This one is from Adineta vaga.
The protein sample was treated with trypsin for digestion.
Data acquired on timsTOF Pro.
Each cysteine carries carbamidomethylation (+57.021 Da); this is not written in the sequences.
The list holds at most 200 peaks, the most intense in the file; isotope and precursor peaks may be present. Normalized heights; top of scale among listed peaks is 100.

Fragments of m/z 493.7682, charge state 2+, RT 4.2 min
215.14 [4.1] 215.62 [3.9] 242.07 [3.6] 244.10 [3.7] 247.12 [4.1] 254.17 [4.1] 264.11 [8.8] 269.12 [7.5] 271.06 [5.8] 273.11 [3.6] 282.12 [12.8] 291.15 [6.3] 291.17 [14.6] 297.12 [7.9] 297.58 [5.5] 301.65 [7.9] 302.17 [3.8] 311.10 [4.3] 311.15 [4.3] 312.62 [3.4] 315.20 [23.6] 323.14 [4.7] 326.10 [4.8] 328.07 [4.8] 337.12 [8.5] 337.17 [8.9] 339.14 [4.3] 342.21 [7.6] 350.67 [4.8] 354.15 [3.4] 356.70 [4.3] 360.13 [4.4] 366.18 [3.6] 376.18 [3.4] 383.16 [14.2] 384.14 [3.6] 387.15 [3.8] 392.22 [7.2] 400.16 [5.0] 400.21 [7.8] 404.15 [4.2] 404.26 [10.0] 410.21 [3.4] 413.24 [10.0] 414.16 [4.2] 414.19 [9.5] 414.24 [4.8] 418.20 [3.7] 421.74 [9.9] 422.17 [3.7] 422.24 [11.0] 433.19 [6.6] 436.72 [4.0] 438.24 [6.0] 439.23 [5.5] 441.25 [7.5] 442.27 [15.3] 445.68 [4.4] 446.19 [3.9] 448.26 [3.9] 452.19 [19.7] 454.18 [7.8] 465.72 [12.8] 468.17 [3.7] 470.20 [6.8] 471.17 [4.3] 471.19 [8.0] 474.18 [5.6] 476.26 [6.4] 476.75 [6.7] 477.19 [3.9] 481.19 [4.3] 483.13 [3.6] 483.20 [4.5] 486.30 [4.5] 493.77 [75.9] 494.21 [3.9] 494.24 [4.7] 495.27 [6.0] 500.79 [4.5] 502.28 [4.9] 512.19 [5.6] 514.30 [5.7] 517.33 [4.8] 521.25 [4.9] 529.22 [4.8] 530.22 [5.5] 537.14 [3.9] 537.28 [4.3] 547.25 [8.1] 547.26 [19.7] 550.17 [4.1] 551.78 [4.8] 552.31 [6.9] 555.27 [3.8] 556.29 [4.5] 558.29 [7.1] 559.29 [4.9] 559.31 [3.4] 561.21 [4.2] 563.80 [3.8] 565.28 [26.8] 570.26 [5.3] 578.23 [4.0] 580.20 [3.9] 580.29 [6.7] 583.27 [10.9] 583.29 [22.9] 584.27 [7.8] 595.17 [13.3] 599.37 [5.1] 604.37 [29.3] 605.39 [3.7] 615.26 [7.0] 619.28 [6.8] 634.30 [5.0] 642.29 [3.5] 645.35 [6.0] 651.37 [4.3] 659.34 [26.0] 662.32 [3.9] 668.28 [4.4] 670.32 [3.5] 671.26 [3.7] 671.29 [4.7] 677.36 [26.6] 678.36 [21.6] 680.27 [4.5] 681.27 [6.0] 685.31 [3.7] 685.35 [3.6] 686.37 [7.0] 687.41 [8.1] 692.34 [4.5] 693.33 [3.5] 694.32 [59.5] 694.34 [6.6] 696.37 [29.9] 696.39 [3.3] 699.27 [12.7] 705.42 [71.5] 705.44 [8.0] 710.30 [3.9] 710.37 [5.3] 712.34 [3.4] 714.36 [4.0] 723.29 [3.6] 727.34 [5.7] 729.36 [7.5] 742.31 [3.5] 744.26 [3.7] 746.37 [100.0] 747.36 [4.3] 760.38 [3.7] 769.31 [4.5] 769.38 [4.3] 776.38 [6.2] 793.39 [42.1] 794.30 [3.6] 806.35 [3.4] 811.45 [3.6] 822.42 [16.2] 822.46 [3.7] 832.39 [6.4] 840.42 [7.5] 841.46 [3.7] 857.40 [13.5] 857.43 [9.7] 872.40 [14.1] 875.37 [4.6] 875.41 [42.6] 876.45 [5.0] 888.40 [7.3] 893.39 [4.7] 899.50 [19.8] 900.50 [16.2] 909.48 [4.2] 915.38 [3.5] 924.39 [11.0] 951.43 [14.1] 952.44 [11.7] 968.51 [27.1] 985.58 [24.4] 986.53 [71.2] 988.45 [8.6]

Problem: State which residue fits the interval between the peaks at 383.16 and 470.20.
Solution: The two peaks differ by 87.04; this matches serine (S), residue mass 87.03.

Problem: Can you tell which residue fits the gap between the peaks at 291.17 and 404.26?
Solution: The gap is 113.09, which matches leucine or isoleucine (L/I), residue mass 113.08.

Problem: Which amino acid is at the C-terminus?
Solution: K (lysine).

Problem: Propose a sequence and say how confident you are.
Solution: SGHTSLISGK
Confidence: 0.99

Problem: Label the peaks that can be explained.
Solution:
291.17  y3
404.26  y4
517.33  y5
604.37  y6
705.42  y7
421.74  y8 2+
899.50  y9
282.12  b3
383.16  b4
470.20  b5
583.29  b6
696.37  b7
840.42  b9
687.41  y7-H2O
441.25  y9-H2O 2+
264.11  b3-H2O
452.19  b5-H2O
565.28  b6-H2O
822.42  b9-H2O
493.77  p 2+
986.53  p
302.17  internal TSL
439.23  internal HTSL
900.50  y9 M+1

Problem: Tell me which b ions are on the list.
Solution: b3, b4, b5, b6, b7 and b9.

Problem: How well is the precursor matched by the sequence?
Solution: The calculated m/z is 493.7669, so the error is +2.6 ppm.